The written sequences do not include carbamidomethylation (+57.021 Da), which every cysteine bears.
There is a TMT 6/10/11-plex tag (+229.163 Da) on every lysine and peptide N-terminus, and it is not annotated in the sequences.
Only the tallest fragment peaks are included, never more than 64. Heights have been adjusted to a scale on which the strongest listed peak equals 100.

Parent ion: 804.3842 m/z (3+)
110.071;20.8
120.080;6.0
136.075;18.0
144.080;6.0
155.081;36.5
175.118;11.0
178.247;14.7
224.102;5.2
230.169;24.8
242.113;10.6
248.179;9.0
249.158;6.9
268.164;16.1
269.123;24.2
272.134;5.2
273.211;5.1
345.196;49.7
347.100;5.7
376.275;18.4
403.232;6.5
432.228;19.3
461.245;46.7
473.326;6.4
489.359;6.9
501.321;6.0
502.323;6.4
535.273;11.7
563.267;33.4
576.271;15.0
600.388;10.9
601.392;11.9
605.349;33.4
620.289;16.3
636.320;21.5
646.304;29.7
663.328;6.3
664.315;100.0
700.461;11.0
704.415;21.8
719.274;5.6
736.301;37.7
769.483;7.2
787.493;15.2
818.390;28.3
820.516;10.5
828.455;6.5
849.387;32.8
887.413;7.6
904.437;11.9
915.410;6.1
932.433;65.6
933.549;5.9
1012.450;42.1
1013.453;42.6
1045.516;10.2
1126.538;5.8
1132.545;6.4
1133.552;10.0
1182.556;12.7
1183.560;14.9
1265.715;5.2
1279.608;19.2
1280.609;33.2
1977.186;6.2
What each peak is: 175.12: y1 +R; 461.25: y4 +ATN; 576.27: y5 +N[Deamidated]; 736.30: y6 +C; 849.39: y7 +L; 1012.45: y8 +Y; 1182.56: y10 +GI; 1279.61: y11 +P; 345.20: b1 +N[Deamidated]; 432.23: b2 +S; 563.27: b3 +M; 664.32: b4 +T; 818.39: b6 +PG; 932.43: b7 +N; 1045.52: b8 +L; 1132.55: b9 +S; 272.13: y2-NH3; 719.27: y6-NH3; 646.30: b4-H2O; 915.41: b7-NH3; 535.27: a3; 636.32: a4; 904.44: a7; 155.08: int(PG); 224.10: int(SPG-H2O); 242.11: int(SPG); 268.16: int(PGI); 269.12: int(PGN); 347.10: int(CN[Deamidated]A); 136.08: imm. Y; 230.17: intact tag; 1013.45: y8 M+1; 1183.56: y10 M+1
Putative peptide: N[Deamidated]SMTPGNLSPGIYLCN[Deamidated]ATNR (0.98)
Mass error: -6.3 ppm
Share of listed intensity explained: 70%
Bond coverage: 15 of 19

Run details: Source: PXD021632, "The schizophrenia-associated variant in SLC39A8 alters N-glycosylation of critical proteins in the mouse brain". The sample: organism: Mus musculus; material: cerebral cortex; time: adult; extract: N-glycopeptides (HILIC and multi-lectin enrichment, PNGase F deglycosylated); fraction: 8. Protease used: trypsin. The spectra come from Orbitrap Fusion Lumos, and fragmentation was by HCD.